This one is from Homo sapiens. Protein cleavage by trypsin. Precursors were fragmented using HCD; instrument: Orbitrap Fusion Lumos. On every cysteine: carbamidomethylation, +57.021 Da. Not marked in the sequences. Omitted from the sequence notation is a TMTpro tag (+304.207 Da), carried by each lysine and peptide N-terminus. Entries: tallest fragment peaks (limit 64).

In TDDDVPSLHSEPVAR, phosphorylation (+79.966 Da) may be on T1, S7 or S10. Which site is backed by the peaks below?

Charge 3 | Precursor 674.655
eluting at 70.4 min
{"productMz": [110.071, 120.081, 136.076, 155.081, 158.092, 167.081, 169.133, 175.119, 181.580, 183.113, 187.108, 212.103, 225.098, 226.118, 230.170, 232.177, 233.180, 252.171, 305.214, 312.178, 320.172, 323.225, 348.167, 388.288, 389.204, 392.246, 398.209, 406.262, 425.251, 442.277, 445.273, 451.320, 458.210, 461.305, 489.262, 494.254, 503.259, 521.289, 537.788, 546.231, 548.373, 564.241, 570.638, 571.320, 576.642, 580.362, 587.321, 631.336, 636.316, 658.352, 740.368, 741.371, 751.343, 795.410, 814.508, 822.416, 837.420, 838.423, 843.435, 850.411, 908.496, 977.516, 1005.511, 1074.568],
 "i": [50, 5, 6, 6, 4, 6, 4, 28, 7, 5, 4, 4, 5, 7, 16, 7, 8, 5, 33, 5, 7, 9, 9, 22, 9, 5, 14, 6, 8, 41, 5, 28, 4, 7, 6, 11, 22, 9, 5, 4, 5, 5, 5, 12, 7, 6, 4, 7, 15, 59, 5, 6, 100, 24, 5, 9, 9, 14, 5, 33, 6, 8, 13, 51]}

Position of the modification: S7. Written out: TDDDVPS(+79.97)LHSEPVAR. Localization to S7 is in line with y7^2 at 398.209, y6 at 658.352 and y7 at 795.410; localization to S10 is not. The observation of b3 at 636.316, b4 at 751.343 and b5 at 850.411 is consistent with S7 and inconsistent with T1.

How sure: secure
Annotated peaks:
175.12  y1
442.28  y4
571.32  y5
658.35  y6
795.41  y7
398.21  y7^2
908.50  y8
406.26  b1
521.29  b2
636.32  b3
751.34  b4
850.41  b5
158.09  y1-NH3
425.25  y4-NH3
389.20  y7-H2O^2
977.52  y9-H3PO4
489.26  y9-H3PO4^2
1074.57  y10-H3PO4
537.79  y10-H3PO4^2
587.32  y11-H3PO4^2
822.42  a5
225.10  internal-HS
110.07  H immonium
305.21  intact tag